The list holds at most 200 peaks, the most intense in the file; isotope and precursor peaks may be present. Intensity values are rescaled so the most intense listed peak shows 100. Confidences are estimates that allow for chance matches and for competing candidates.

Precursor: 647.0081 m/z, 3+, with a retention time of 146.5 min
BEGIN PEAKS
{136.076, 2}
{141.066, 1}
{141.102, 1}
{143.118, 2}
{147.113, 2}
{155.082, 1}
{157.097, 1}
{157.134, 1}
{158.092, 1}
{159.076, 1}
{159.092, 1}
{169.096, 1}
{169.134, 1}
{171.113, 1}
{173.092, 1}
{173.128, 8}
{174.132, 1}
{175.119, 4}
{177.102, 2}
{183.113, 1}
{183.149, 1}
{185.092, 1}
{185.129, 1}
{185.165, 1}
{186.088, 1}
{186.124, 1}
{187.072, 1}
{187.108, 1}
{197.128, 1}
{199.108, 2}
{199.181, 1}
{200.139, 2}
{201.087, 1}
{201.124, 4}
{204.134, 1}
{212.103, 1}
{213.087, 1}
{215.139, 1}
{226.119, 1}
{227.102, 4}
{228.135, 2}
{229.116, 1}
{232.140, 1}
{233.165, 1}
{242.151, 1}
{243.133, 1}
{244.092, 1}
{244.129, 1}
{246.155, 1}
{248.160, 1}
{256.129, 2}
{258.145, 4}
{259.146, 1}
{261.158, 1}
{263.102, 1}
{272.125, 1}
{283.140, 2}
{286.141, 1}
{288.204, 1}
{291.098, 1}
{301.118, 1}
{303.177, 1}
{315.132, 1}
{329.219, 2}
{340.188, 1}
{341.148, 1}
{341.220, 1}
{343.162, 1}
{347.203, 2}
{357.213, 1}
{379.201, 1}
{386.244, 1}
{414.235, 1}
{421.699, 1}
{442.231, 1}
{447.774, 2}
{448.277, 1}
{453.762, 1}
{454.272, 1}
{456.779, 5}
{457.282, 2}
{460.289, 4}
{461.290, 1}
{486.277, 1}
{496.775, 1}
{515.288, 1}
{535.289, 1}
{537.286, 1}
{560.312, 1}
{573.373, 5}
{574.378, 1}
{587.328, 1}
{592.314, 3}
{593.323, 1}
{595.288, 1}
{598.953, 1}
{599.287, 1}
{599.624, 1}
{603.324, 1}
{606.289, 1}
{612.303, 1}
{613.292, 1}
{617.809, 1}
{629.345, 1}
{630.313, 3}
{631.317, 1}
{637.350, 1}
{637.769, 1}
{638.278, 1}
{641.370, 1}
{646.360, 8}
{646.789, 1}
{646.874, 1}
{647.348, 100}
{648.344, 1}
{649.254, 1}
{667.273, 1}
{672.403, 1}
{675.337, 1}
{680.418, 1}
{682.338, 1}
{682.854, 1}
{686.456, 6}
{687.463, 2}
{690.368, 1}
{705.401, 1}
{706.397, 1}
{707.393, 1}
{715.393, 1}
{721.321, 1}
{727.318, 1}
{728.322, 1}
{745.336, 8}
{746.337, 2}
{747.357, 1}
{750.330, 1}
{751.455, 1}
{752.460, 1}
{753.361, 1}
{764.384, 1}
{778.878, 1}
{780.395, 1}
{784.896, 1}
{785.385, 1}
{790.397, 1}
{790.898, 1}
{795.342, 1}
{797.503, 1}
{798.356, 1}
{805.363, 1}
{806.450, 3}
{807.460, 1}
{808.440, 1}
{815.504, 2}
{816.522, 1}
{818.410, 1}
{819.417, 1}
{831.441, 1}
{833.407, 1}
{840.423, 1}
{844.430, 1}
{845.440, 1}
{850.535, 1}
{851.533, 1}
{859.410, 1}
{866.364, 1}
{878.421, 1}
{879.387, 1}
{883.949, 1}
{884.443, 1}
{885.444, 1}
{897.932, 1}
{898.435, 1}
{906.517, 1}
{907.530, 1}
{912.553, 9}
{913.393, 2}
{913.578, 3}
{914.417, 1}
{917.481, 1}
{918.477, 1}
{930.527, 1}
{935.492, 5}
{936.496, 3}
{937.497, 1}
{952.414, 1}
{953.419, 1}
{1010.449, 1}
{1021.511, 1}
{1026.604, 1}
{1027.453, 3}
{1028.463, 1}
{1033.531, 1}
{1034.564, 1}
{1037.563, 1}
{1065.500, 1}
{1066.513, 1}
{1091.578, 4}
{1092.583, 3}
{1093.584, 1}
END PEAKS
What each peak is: 175.119 (y_1 +R) | 246.155 (y_2 +A) | 347.203 (y_3 +T) | 460.289 (y_4 +L) | 573.373 (y_5 +I) | 686.456 (y_6 +L) | 815.504 (y_7 +E) | 912.553 (y_8 +P) | 456.779 (y_8 2+) | 1026.604 (y_9 +N) | 386.244 (b_3 +[Carbamidomethyl]-SKL) | 515.288 (b_4 +E) | 258.145 (b_4 2+) | 630.313 (b_5 +D) | 745.336 (b_6 +D) | 421.699 (b_7 2+ +P) | 158.092 (y_1-NH3) | 447.774 (y_8-H2O 2+) | 256.129 (b_2-NH3) | 612.303 (b_5-H2O) | 1010.449 (b_9-NH3) | 283.140 (internal PAN) | 340.188 (internal PEL) | 341.148 (internal NPE) | 448.277 (y_8-H2O 2+ iso1) | 457.282 (y_8 2+ iso1) | 461.290 (y_4 iso1) | 574.378 (y_5 iso1) | 631.317 (b_5 iso1) | 687.463 (y_6 iso1) | 746.337 (b_6 iso1)
ID: [Carbamidomethyl]-SKLEDDPANPELILTAR
Est. probability: 55%
Also possible: SKLE[Carbamidomethyl]DDPANPELILTAR [10%]; SK[Carbamidomethyl]LEDDPANPELILTAR [5%]; other [30%]
The fragments leave the site open.
Precursor neutral mass: 1938.002 Da

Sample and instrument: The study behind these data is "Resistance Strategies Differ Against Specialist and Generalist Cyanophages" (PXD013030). Recorded for this sample: organism: Synechococcus; treatment: cyanophage infection. Protease used: trypsin. How were the spectra acquired? On Q Exactive, using HCD.